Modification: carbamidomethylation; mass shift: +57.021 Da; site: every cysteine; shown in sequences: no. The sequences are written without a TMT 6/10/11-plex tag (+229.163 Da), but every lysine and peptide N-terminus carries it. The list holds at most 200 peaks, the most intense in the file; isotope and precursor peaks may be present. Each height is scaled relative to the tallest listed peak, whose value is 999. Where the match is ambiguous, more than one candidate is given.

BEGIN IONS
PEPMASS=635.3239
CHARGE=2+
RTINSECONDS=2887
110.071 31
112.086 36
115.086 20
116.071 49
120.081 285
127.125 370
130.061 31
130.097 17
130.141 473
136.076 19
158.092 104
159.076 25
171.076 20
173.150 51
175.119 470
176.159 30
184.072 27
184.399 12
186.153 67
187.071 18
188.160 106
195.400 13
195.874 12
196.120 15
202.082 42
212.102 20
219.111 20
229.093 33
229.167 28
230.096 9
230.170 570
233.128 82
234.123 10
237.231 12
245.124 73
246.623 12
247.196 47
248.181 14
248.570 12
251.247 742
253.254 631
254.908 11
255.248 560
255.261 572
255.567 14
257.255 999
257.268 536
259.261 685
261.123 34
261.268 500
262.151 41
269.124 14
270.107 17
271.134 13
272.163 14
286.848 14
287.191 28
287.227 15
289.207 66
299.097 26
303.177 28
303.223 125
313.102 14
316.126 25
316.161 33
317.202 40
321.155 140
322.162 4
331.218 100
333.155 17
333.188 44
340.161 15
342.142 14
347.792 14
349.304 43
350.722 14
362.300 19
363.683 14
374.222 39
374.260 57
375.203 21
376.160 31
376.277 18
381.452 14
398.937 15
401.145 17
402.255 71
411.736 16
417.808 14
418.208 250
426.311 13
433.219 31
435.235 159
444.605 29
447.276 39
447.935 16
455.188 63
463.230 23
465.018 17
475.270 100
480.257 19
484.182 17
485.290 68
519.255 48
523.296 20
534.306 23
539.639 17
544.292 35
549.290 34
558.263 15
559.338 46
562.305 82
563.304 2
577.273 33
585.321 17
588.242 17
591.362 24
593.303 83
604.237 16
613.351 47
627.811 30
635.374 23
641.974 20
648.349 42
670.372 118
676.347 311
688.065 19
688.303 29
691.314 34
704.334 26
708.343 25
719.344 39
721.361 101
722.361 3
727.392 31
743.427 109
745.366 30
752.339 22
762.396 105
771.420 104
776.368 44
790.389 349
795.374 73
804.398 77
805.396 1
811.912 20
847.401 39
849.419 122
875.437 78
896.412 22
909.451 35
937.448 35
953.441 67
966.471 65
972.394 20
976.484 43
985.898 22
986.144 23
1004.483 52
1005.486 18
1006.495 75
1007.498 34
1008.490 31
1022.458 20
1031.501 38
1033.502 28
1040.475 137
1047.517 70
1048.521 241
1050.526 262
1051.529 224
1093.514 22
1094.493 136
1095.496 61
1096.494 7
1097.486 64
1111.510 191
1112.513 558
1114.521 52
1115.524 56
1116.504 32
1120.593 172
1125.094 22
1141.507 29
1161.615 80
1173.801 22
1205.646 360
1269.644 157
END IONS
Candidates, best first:
- SGTSNNFASR [0.99]
PTMs: only the fixed ones; Chemical formula: C49[13C]4H85N16[15N]O19; Error: +1.6 ppm; Share of listed intensity explained: 25%; Backbone bonds with an ion: 9 of 9; Measured neutral mass: 1268.633 Da
Peak identities: 112.086 imm R-NH3, 120.081 imm F, 127.125 reporter ion, 130.141 reporter ion, 158.092 y1-NH3, 175.119 y1, 230.170 whole tag, 245.124 y2-NH3, 262.151 y2, 289.207 a1, 316.161 y3-NH3, 317.202 b1, 333.188 y3, 374.222 b2, 447.276 a3, 463.230 y4-NH3, 475.270 b3, 480.257 y4, 534.306 a4, 544.292 b4-H2O, 562.305 b4, 563.304 b4 13C, 577.273 y5-NH3, 648.349 a5, 676.347 b5, 691.314 y6-NH3, 708.343 y6, 762.396 a6, 790.389 b6, 795.374 y7, 937.448 b7, 953.441 y9, 1269.644 parent

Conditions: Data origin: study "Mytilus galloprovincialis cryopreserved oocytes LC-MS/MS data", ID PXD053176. Species: Mytilus galloprovincialis. The sample: material: oocytes; multiplexed conditions: seawater control, DMSO 1.5 M, ethylene glycol 1.5 M, each cryoprotectant with flash freezing or monitored slow freezing; fraction: 4. Proteins were proteolysed with trypsin. The data come from LTQ Orbitrap Elite.